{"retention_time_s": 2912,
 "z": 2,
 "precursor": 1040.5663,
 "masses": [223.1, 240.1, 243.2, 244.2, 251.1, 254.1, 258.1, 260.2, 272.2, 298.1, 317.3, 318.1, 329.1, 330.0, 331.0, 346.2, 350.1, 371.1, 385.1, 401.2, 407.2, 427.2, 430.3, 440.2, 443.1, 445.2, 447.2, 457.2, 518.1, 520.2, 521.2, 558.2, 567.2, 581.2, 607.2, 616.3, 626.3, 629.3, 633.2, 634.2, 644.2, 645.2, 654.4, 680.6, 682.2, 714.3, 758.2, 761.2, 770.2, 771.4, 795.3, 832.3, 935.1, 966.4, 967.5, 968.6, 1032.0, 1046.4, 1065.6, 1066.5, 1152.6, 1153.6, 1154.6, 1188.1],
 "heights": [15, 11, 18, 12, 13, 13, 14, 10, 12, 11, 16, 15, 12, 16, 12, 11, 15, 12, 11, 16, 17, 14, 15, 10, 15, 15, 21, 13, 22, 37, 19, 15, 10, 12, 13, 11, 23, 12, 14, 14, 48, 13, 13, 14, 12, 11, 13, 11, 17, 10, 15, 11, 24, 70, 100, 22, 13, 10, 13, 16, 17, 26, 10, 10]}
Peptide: ASIGQQELTSVPVHIIMTR
Assignment confidence: 0.99
Also possible: none in contention
Mods: none
Formula: C90H154N26O28S
Calculated monoisotopic mass: 2079.1147 Da
Precursor mass error: +1.6 ppm
Intensity explained: 25%
Cleavages seen: 11 of 18
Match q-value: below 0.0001
From protein: Transcriptional repressor CcpN (ccpN, O34994)
Position in protein: 132-150
Measured neutral mass: 2079.118 Da
What each peak is: 966.4: y(8) | 520.2: y(4) | 407.2: y(3) | 1152.6: y(10) | 770.2: y(6) | 633.2: y(5) | 1065.6: y(9) | 457.2: b(5) | 254.1: b(3)-H2O | 329.1: b(4) | 272.2: b(3) | 714.3: b(7) | 771.4: y(6) 13C | 440.2: b(5)-NH3 | 567.2: b(6)-H2O

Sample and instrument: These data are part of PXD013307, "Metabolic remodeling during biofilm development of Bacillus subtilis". Sample origin: Bacillus subtilis subsp. subtilis NCIB 3610 = ATCC 6051 = DSM 10. Conditions of this sample: strain: NCIB 3610; material: pellicle biofilm cells; time: 32 h. The proteins were cleaved with trypsin. The peptide ions were fragmented by HCD. Low-resolution MS/MS; allow 0.5 m/z on fragment masses.